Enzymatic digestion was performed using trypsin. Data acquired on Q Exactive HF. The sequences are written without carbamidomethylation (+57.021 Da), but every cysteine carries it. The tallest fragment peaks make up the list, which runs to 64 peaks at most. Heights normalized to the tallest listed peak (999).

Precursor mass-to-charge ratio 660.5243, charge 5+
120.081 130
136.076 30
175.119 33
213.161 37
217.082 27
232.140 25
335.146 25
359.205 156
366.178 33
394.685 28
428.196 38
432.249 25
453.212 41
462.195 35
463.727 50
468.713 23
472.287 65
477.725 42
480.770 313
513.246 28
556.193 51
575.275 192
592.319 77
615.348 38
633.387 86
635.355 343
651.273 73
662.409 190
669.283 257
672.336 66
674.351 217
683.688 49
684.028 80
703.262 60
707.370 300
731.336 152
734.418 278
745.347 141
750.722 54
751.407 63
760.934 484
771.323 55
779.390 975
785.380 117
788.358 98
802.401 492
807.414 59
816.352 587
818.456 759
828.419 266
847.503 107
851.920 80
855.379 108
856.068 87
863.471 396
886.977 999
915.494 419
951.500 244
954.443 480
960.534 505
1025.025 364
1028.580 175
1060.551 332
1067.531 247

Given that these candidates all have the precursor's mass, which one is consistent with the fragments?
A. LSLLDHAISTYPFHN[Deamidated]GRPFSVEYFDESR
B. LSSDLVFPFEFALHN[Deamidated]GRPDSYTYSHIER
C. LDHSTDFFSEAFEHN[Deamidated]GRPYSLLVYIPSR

It's C: LDHSTDFFSEAFEHN[Deamidated]GRPYSLLVYIPSR.

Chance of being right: 0.98
Matched peaks: y15 2+ (886.977), y20 3+ (779.390), y14 2+ (818.456), b7 (816.352), y13 2+ (760.934), y17 2+ (1025.025), y5 (635.355), y18 2+ (1060.551), y18 3+ (707.370), y6 (734.418), y21 3+ (828.419), b6 (669.283), y16 2+ (951.500), y3 (359.205), immonium F (120.081), y7 (847.503), a7 (788.358), y17 3+ M+1 (684.028), b6-H2O (651.273), y4 (472.287), y17 3+ (683.688), b4 (453.212), internal LV (213.161), y1 (175.119), b3 (366.178), immonium Y (136.076), internal TD (217.082), b6 2+ (335.146)